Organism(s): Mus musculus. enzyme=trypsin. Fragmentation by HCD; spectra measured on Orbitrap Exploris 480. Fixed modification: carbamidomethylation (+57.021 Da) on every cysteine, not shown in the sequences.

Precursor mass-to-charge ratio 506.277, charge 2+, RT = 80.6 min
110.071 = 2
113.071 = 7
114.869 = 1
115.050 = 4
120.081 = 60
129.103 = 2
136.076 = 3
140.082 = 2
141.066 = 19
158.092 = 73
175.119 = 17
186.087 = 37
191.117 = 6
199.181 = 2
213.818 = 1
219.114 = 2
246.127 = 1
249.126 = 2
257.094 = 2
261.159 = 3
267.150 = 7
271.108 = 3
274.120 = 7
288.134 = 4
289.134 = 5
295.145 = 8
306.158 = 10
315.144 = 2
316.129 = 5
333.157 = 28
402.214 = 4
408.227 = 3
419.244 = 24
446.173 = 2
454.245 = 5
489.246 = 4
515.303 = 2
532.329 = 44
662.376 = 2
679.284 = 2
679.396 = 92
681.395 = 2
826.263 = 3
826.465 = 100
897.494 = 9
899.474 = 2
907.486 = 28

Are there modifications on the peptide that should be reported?
Negative.

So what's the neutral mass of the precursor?
Neutral mass: 1010.539 Da; formula: (m/z − 1.00728) × 2.

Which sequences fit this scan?
NAFFLLMR - 99%

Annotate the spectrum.
120.081 = immonium F, 158.092 = a2, 175.119 = y1, 186.087 = b2, 191.117 = internal AF-CO, 219.114 = internal AF, 261.159 = internal FL, 267.150 = internal FF-CO, 289.134 = y2-NH3, 295.145 = internal FF, 306.158 = y2, 315.144 = b3-H2O, 316.129 = b3-NH3, 333.157 = b3, 402.214 = y3-NH3, 408.227 = internal FFL, 419.244 = y3, 515.303 = y4-NH3, 532.329 = y4, 662.376 = y5-NH3, 679.396 = y5, 826.465 = y6, 897.494 = y7

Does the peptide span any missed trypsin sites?
No missed cleavages.

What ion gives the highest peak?
You are looking at y6 at m/z 826.465, which corresponds to the last 6 residues (FFLLMR), charge 1+.

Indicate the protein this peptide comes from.
Choline transporter-like protein 2 (Slc44a2, Q8BY89), residues 579 to 586.

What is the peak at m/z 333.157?
The signal at m/z 333.157 is annotated b3: the first 3 residues (NAF), charge 1+.